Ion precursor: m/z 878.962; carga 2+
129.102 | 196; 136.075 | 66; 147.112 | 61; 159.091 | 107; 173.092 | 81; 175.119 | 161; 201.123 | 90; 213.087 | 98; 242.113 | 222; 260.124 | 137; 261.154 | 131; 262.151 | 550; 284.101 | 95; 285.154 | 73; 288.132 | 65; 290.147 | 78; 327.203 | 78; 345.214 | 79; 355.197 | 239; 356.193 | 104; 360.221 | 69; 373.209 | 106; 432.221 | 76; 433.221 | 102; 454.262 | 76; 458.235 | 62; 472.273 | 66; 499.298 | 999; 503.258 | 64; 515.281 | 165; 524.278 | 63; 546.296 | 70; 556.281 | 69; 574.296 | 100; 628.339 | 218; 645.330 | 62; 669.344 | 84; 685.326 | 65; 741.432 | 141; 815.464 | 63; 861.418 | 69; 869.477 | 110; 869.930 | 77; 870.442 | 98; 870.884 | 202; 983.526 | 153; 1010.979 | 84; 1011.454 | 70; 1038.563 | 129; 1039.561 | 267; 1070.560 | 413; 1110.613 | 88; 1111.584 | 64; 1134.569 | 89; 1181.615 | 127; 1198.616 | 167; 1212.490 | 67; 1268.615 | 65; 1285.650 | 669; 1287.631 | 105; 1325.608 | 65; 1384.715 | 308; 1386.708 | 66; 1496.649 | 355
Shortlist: {"TASIVSQSNQLEPGAVR": "near certain"}
PTMs: none; Calculated monoisotopic mass: 1755.9115 Da; Explained intensity: 51%; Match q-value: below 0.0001; Measured neutral mass: 1755.909 Da
Assignments:
| m/z | ion |
|---|---|
| 173.092 | b2 |
| 175.119 | y1 |
| 201.123 | int SI |
| 242.113 | b3-18 |
| 260.124 | b3 |
| 345.214 | a4 |
| 355.197 | b4-18 |
| 356.193 | int NQL |
| 373.209 | b4 |
| 454.262 | b5-18 |
| 472.273 | b5 |
| 499.298 | y5 |
| 628.339 | y6 |
| 741.432 | y7 |
| 869.477 | y8 |
| 870.442 | p-17^2 |
| 983.526 | y9 |
| 1070.560 | y10 |
| 1111.584 | b11-18 |
| 1198.616 | y11 |
| 1268.615 | y12-17 |
| 1285.650 | y12 |
| 1384.715 | y13 |
Looks chimeric with: FAAAAAAAAPAAAAAAPAAEK [z=2] - y1 147.112, b3 290.147, b5 432.221, b6 503.258, y5 515.281, b7 574.296, b8 645.330, y12 1038.563

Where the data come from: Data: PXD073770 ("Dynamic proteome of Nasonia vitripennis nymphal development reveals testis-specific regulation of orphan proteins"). In terms of species, the sample is from Nasonia vitripennis. Digestion: trypsin. The instrument was Q Exactive HF.